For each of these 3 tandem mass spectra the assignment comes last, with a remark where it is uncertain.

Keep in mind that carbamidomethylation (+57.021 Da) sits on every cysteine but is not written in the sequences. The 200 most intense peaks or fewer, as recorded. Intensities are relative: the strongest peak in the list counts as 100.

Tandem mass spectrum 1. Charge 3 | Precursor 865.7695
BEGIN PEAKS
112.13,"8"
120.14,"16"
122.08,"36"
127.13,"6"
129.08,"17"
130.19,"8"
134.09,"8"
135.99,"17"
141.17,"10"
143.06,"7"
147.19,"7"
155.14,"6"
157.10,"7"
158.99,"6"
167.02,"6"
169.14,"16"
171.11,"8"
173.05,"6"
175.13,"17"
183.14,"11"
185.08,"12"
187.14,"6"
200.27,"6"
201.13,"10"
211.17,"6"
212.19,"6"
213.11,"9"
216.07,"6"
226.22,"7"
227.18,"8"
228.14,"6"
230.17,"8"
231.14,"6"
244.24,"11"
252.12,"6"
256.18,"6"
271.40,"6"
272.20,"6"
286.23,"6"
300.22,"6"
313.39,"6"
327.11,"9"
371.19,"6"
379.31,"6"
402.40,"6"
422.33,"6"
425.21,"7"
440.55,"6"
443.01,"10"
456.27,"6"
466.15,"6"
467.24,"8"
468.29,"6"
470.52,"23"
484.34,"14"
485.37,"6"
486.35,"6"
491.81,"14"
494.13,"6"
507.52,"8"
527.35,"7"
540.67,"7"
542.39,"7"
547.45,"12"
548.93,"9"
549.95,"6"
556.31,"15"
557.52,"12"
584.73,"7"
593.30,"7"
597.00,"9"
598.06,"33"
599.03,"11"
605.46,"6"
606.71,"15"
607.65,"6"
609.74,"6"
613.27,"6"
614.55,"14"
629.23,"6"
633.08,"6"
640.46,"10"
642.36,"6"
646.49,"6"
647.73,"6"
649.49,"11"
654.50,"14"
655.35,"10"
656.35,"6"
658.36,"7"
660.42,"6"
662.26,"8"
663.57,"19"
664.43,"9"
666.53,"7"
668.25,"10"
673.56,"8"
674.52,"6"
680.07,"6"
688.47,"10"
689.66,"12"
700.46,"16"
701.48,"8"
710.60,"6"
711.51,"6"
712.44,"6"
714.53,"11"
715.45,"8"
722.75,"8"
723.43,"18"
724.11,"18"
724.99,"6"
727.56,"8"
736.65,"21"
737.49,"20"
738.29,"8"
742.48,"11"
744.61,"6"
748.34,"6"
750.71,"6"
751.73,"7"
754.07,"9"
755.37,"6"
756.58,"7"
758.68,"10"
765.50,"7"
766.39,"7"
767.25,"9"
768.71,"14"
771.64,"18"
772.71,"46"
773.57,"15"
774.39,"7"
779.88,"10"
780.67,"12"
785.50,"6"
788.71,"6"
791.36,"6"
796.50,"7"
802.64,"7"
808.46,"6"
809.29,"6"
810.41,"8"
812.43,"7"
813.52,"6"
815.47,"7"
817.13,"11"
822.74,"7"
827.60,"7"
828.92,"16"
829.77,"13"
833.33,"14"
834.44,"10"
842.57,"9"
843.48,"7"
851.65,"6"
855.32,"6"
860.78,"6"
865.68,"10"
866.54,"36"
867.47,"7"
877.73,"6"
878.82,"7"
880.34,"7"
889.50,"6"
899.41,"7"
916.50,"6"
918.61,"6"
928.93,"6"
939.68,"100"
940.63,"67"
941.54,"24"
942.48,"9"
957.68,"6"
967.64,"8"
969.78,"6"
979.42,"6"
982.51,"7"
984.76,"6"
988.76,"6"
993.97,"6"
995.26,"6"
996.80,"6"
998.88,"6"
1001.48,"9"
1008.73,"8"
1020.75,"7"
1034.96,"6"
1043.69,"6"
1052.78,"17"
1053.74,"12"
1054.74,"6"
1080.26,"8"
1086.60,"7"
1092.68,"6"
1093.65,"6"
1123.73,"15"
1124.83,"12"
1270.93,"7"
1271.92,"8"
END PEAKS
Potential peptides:
#1 RRGSSGS[+79.9663]VDETLFALPAASEPVIR	35%
#2 RRGSS[+79.9663]GSVDETLFALPAASEPVIR	30%
#3 RRGS[+79.9663]SGSVDETLFALPAASEPVIR	30%
Ion assignments, taking the likeliest candidate: 120.14: F immonium, 175.13: y1, 313.39: b2, 443.01: b9-98^2 or b12^3, 470.52: y9^2, 484.34: y4, 485.37: y4 13C, 491.81: b9^2 or b13^3, 556.31: b10^2, 598.06: b11-18^2, 614.55: b12-98^2, 654.50: b12-18^2, 663.57: b12^2, 700.46: y6, 701.48: y6 13C, 723.43: b14-98^2, 771.64: y7, 772.71: b14^2, 828.92: b15^2 or b16-98^2, 833.33: precursor-98^3, 842.57: y8, 939.68: y9, 940.63: y9 13C, 982.51: b9, 1052.78: y10, 1053.74: y10 13C, 1123.73: y11, 1124.83: y11 13C

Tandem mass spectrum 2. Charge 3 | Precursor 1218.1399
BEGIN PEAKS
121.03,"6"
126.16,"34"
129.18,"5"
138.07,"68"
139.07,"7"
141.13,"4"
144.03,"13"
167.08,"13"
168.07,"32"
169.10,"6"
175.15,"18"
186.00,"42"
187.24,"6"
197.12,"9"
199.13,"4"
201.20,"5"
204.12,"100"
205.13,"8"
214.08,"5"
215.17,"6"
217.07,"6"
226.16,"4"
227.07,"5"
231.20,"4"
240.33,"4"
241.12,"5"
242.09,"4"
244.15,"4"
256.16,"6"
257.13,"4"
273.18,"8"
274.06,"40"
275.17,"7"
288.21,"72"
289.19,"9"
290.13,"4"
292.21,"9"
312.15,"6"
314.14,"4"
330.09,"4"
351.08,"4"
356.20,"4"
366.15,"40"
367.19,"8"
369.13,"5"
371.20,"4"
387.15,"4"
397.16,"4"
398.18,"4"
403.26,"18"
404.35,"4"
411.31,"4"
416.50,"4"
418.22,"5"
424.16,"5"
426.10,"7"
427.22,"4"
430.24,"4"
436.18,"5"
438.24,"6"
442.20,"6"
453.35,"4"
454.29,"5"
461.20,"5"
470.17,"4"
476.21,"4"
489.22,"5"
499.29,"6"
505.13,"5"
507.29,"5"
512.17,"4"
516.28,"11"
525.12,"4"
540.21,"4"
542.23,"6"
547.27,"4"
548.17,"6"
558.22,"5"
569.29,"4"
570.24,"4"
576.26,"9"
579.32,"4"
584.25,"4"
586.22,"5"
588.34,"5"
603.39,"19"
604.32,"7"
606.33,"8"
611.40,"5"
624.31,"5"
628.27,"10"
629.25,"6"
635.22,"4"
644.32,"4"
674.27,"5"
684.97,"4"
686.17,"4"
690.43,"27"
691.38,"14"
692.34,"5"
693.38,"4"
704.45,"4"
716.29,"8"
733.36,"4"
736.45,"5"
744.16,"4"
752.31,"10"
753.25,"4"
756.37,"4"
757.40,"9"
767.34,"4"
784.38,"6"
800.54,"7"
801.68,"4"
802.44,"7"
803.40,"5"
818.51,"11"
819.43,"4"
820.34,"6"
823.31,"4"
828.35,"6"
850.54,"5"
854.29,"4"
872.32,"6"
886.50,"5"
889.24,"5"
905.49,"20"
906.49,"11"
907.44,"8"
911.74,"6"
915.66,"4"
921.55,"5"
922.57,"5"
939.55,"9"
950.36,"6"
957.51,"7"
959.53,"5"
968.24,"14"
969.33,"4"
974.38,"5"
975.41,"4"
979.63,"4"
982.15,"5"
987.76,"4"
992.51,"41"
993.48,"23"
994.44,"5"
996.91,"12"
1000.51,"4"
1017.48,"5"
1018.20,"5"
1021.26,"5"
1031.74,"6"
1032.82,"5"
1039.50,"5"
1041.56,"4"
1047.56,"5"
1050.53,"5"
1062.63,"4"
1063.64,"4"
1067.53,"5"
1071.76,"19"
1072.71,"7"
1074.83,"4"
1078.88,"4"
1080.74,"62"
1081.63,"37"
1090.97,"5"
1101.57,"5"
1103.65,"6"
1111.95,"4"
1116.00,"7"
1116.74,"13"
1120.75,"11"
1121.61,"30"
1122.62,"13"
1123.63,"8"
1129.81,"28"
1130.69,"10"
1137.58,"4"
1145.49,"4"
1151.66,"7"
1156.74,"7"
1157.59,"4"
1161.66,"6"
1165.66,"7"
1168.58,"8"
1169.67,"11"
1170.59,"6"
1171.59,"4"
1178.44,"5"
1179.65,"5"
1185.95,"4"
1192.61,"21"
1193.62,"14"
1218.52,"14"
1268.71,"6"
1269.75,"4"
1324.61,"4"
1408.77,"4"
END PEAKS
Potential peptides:
#1 SEEDSGSQSCEQAPAGGGGGGGSDS[+79.9663]EAESSQSSLDLR	50%
#2 SEEDSGSQSCEQAPAGGGGGGGS[+79.9663]DSEAESSQSSLDLR	45%
Ion assignments, taking the likeliest candidate: 175.15: y1, 217.07: b2, 288.21: y2, 403.26: y3, 404.35: y3 13C, 461.20: b4, 516.28: y4, 548.17: b5, 603.39: y5, 604.32: y5 13C, 690.43: y6, 691.38: y6 13C, 818.51: y7, 819.43: y7 13C, 820.34: b8, 905.49: y8, 906.49: y8 13C, 939.55: y20-98^2, 968.24: y21-98^2, 992.51: y9, 993.48: y9 13C, 1080.74: y24-98^2 or y23^2, 1121.61: y10, 1122.62: y10 13C, 1129.81: y24^2, 1192.61: y11, 1193.62: y11 13C

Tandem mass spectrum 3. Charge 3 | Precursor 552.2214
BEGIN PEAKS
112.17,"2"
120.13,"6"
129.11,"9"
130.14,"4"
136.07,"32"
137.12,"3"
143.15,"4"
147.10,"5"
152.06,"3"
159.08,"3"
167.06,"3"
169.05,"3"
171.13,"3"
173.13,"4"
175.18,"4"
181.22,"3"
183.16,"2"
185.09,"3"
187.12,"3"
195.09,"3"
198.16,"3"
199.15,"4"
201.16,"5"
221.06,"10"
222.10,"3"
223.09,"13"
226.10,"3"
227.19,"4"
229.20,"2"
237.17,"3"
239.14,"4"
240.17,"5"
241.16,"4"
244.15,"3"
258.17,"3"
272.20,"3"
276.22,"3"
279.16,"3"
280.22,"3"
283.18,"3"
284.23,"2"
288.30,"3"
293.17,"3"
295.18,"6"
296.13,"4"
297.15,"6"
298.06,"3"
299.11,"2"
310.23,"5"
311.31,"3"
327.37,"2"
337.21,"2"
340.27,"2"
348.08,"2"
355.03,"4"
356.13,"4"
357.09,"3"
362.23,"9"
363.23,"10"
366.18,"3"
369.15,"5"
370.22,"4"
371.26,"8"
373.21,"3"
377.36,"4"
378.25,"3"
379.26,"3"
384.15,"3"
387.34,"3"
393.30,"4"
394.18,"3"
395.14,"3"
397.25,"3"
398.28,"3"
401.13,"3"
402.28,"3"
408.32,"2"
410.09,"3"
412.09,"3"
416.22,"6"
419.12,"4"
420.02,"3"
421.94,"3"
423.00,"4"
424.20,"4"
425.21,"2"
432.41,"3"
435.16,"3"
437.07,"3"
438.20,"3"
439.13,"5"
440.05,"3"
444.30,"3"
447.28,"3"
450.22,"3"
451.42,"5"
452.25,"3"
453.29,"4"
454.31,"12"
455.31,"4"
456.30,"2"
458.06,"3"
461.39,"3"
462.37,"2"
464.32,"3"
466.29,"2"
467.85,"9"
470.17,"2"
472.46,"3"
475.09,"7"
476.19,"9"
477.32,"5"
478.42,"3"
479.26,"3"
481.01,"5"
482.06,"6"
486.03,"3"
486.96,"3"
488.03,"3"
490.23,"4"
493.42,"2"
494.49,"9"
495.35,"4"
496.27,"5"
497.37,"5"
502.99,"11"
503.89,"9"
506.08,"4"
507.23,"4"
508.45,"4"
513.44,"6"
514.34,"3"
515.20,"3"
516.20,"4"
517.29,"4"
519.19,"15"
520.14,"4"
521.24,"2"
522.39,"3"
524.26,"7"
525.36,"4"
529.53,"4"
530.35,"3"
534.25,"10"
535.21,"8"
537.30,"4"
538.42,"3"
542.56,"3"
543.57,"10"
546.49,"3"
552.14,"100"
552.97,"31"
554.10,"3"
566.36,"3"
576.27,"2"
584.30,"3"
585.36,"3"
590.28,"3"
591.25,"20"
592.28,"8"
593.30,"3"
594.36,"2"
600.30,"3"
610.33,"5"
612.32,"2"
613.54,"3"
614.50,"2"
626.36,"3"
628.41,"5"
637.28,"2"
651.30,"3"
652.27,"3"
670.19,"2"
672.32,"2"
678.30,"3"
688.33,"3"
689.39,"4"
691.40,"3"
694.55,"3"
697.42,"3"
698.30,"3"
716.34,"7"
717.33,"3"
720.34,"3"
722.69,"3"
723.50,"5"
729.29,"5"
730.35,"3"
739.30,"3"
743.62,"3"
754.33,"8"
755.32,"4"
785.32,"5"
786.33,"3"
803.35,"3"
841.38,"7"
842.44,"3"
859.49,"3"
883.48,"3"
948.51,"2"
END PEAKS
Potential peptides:
#1 T[+79.9663]PEEGGYSYDISEK	75%
#2 TPEEGGYS[+79.9663]YDISEK	15%
#3 TPEEGGY[+79.9663]SYDISEK	10%
Ion assignments, taking the likeliest candidate: 136.07: Y immonium, 147.10: y1, 181.22: b2-98, 276.22: y2, 363.23: y3, 439.13: b4-98, 476.19: y4, 502.99: y8^2, 519.19: precursor-98^3, 590.28: b10^2, 591.25: y5, 592.28: y5 13C, 754.33: y6, 755.32: y6 13C, 841.38: y7, 842.44: y7 13C

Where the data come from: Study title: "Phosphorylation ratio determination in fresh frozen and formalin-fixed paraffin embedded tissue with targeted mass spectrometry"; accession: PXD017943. This sample is of Homo sapiens origin. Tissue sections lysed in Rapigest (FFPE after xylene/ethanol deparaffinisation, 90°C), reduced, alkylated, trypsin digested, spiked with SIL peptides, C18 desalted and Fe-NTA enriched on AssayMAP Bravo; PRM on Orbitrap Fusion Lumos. The experiment used Orbitrap Fusion Lumos as its mass spectrometer. The fragment scans are low resolution (about ±0.5 m/z).